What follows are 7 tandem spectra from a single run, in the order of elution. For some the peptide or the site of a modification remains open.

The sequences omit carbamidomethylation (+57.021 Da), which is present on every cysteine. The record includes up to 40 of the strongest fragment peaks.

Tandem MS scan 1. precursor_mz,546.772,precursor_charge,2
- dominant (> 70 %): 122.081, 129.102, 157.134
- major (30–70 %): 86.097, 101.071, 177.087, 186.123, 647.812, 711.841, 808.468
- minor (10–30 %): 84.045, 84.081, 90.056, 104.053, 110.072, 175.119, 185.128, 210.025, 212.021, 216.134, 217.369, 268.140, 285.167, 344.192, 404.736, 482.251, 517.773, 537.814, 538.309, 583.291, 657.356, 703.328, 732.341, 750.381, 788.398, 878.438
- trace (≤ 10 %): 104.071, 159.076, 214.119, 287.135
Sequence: ALSKQEMQSA (0.85)
Share of listed intensity explained: 33% | Precursor neutral mass: 1091.529 Da | Peptide ends: one end was not made by the enzyme
Identified fragments:
imm(E-H2O)	84.045
imm(K-NH3)	84.081
imm(L/I)	86.097
y1	90.056
imm(Q)	101.071
imm(M)	104.053
a2	157.134
y2-H2O	159.076
y2	177.087
b2	185.128
y3-H2O	287.135
int. SKQ	344.192
b6	657.356
b7	788.398

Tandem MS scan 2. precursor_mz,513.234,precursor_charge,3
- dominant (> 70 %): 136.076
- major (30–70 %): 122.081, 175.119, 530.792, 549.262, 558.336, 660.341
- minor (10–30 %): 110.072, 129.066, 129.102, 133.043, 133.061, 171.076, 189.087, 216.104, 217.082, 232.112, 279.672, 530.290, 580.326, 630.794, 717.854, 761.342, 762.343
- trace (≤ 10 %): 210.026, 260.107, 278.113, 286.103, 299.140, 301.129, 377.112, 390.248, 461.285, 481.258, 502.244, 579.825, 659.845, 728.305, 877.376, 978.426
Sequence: GGYYGAGR[Dimethyl]GSMYDR (0.35)
Precursor neutral mass: 1536.680 Da
Identified fragments:
imm(Y)	136.076
y1	175.119
b3	278.113
y10²⁺	549.262
y11²⁺	630.794
y6	728.305

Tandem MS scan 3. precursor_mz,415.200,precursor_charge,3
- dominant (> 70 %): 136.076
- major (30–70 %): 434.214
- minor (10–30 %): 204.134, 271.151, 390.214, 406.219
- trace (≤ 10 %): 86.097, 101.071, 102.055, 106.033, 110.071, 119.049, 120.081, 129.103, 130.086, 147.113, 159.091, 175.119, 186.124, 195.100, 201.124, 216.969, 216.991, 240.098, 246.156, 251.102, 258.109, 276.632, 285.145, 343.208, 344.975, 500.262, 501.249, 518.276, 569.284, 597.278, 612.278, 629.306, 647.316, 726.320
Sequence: RNYYEQWGK (0.99)
Share of listed intensity explained: 81% | Precursor neutral mass: 1242.578 Da | Peptide ends: one end was not made by the enzyme
Identified fragments:
imm(Q)	101.071
imm(E)	102.055
y1-H2O	129.103
y1-NH3	130.086
imm(Y)	136.076
y1	147.113
imm(W)	159.091
y2-H2O	186.124
y2	204.134
int. EQ-H2O	240.098
int. EQ	258.109
b2	271.151
y3	390.214
a3	406.219
b3	434.214
y4-H2O	500.262
y4-NH3	501.249
y4	518.276
a4	569.284
b4	597.278
y5-H2O	629.306
y5	647.316
b5	726.320

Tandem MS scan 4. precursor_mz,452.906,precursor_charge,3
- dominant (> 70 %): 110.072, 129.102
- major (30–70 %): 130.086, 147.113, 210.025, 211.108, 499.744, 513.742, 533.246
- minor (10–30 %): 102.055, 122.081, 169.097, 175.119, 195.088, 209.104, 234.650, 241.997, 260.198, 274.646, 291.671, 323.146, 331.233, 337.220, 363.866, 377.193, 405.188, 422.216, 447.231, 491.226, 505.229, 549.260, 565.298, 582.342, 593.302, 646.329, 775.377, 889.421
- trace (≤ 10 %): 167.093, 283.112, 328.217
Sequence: LN[Ammonia-loss]GHQLENHALK (0.50) / LNGHQ[Ammonia-loss]LENHALK (0.25)
Precursor neutral mass: 1355.696 Da
Identified fragments, taking the likeliest candidate:
imm(E)	102.055
imm(H)	110.072
y1-H2O	129.102
y1-NH3	130.086
y1	147.113
int. GH-CO	167.093
int. GH	195.088
int. HA	209.104
b2	211.108
y4²⁺	234.650
y2	260.198
y5²⁺	291.671
int. GHQ	323.146
y3	331.233
y9³⁺	363.866
a4	377.193
b4	405.188
p-NH3³⁺	447.231
b9-NH3²⁺	505.229
b9²⁺	513.742
b5	533.246
b10²⁺	549.260
y10-NH3²⁺	565.298
y5	582.342
b6	646.329
b7	775.377
b8	889.421

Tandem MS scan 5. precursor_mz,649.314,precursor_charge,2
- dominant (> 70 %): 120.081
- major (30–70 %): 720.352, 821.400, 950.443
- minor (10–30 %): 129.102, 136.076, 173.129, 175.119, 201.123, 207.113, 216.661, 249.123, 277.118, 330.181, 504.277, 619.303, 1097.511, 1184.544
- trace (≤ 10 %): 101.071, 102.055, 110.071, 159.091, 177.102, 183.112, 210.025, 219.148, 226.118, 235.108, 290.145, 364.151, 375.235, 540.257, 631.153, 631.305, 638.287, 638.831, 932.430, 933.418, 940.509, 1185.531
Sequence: LSFETTDESLR (0.99)
Share of listed intensity explained: 80% | Precursor neutral mass: 1296.613 Da | Peptide ends: one end was not made by the enzyme
Identified fragments:
imm(E)	102.055
imm(F)	120.081
a2	173.129
y1	175.119
b2-H2O	183.112
b2	201.123
int. SF-CO	207.113
int. SF	235.108
int. FE-CO	249.123
int. FE	277.118
b3-H2O	330.181
int. SFE	364.151
y3	375.235
y4	504.277
y9-H2O²⁺	540.257
y5	619.303
y6	720.352
y7	821.400
y8-H2O	932.430
y8-NH3	933.418
y8	950.443
y9	1097.511
y10	1184.544

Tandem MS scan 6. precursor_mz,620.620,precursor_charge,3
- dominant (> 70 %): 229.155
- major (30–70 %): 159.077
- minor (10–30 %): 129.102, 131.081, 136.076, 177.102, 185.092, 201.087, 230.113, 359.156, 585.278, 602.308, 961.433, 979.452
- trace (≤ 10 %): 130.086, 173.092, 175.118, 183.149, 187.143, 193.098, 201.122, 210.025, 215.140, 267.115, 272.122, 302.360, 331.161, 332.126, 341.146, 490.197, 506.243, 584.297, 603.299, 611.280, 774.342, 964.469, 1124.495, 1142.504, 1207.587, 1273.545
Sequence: SAAEMYGSVTEHPSPSPL (0.90)
Share of listed intensity explained: 60% | Precursor neutral mass: 1858.838 Da | Peptide ends: one end was not made by the enzyme
Identified fragments:
a2	131.081
imm(Y)	136.076
b2	159.077
int. AE-CO	173.092
int. PS	185.092
int. AE	201.087
int. VT	201.122
y2	229.155
b3	230.113
int. AAE	272.122
a4	331.161
int. AEM	332.126
b4-H2O	341.146
b4	359.156
b5	490.197
y9	964.469
y12	1207.587

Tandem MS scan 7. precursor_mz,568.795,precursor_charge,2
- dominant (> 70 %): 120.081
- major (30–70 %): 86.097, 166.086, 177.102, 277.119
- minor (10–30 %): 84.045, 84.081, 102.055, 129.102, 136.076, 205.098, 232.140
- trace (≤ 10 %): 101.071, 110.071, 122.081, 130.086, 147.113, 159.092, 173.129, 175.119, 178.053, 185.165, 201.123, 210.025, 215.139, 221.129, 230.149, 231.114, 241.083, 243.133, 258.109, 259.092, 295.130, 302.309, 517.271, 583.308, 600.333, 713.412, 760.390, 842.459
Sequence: TKEQILEEF (0.99)
Share of listed intensity explained: 64% | Precursor neutral mass: 1135.575 Da | Peptide ends: one end was not made by the enzyme
Identified fragments:
imm(E-H2O)	84.045
imm(K-NH3)	84.081
imm(L/I)	86.097
imm(Q)	101.071
imm(E)	102.055
imm(F)	120.081
y1	166.086
int. LE-CO	215.139
b2	230.149
int. EE-H2O	241.083
int. LE	243.133
int. EQ	258.109
int. EE	259.092
y2-H2O	277.119
y2	295.130
b5-NH3	583.308
b5	600.333
b6	713.412
y6-H2O	760.390
b7	842.459

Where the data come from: Sample from Homo sapiens. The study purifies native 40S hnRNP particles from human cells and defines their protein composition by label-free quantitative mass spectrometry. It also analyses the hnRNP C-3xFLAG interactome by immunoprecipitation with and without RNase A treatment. Peptides were produced with trypsin as the protease.